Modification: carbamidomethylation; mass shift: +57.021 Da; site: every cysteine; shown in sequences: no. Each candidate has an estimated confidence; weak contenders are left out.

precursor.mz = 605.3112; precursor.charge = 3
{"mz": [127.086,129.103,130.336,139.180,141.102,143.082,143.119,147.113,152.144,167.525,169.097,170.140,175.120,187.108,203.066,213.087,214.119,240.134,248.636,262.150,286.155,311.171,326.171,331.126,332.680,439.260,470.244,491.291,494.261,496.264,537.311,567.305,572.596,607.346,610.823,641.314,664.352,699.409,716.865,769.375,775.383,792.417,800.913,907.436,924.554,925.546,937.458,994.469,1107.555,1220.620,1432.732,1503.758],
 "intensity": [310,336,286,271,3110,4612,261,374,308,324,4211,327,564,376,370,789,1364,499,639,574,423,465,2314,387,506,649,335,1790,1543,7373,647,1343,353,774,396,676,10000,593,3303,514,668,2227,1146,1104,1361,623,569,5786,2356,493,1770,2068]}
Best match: AAAPAPDLLSDQPAPHSR
Confidence in the match: very strong
Molecular formula: C78H124N24O26
Monoisotopic mass: 1812.9119 Da
Bond coverage: 14 of 17
Protein: Microtubule-associated protein 1A-like (LOC113508695, A0A7E5X2Y6)
Position in protein: 1379-1396
Protein's organism: Trichoplusia ni
What each peak is: [(141.102, "internal AP-CO"), (143.082, "b(2)"), (169.097, "internal AP"), (175.120, "y(1)"), (203.066, "internal SD"), (213.087, "internal PD"), (214.119, "b(3)"), (240.134, "internal AAP"), (248.636, "y(4)^2+"), (262.150, "y(2)"), (311.171, "b(4)"), (326.171, "internal PDL"), (331.126, "internal SDQ"), (332.680, "y(6)^2+"), (439.260, "internal PDLL"), (494.261, "internal PAPDL"), (496.264, "y(4)"), (567.305, "y(5)"), (607.346, "internal PAPDLL"), (610.823, "y(11)^2+"), (641.314, "internal PDLLSD"), (664.352, "y(6)"), (716.865, "y(13)^2+"), (775.383, "y(7)-NH3"), (792.417, "y(7)"), (800.913, "y(15)^2+"), (907.436, "y(8)"), (994.469, "y(9)"), (1107.555, "y(10)"), (1432.732, "y(13)"), (1503.758, "y(14)")]

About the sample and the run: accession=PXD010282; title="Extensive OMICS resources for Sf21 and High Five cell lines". The study's record names Spodoptera frugiperda and Trichoplusia ni. The sample: strain: High Five; material: cells; extract: tryptic peptides, high pH reversed-phase prefractionated; method: MaxQuant Andromeda peak list, HCD FTMS. The digesting enzyme was trypsin. Note that fragments of known charge are reported as if singly charged.